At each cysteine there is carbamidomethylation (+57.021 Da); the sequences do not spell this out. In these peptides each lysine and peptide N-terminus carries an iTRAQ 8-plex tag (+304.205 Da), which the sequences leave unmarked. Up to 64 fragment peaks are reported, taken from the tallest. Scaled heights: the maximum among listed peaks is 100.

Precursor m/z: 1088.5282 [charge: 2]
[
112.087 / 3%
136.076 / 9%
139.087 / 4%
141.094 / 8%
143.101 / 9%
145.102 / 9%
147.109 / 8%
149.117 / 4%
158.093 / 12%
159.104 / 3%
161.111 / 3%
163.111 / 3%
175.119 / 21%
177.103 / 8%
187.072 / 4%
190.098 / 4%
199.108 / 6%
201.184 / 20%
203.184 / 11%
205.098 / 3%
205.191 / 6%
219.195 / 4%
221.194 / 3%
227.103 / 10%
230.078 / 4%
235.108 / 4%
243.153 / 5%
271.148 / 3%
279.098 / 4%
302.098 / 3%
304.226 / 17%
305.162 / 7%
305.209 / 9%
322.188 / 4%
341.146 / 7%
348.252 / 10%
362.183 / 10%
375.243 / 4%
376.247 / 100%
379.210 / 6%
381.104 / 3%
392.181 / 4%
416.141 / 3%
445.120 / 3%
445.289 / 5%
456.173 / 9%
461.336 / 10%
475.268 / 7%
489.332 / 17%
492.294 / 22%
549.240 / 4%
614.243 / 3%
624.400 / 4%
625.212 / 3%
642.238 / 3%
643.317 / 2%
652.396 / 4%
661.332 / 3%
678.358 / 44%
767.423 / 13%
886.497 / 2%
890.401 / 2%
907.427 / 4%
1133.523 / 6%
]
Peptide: ALYDFEPENDGELGFR 99%
Molecular formula: C91[13C]7H142N23[15N]O32
Theoretical neutral mass: 2175.0427 Da
Backbone bonds with an ion: 11 of 15
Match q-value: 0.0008
Precursor neutral mass: 2175.042 Da
Residues whose order the peaks leave open: F5-E6, P7-E8, N9-D10, G11-E12
Fragment matches:
376.247 → b1
678.358 → y6
492.294 → y4
175.119 → y1
489.332 → b2
767.423 → b4
158.093 → y1-NH3
348.252 → a1
227.103 → int. EP
461.336 → a2
362.183 → y3-NH3
305.209 → cleaved tag
136.076 → imm. Y
456.173 → int. PEND
177.103 → int. GF-CO
305.162 → y2-NH3
341.146 → int. PEN
475.268 → y4-NH3
1133.523 → y10
199.108 → int. EP-CO
379.210 → y3
279.098 → int. YD
907.427 → y8
230.078 → int. ND
624.400 → a3
652.396 → b3
392.181 → int. LYD
187.072 → int. GE
322.188 → y2
642.238 → int. PENDGE
205.098 → int. GF
416.141 → int. ENDG
302.098 → int. DGE
661.332 → y6-NH3
112.087 → imm. R-NH3
890.401 → y8-NH3

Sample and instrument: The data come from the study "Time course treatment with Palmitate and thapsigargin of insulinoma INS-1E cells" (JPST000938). The biological material was derived from Rattus rattus. The peptides come from proteins digested with trypsin. Spectra from LTQ Orbitrap Velos, fragmentation method HCD.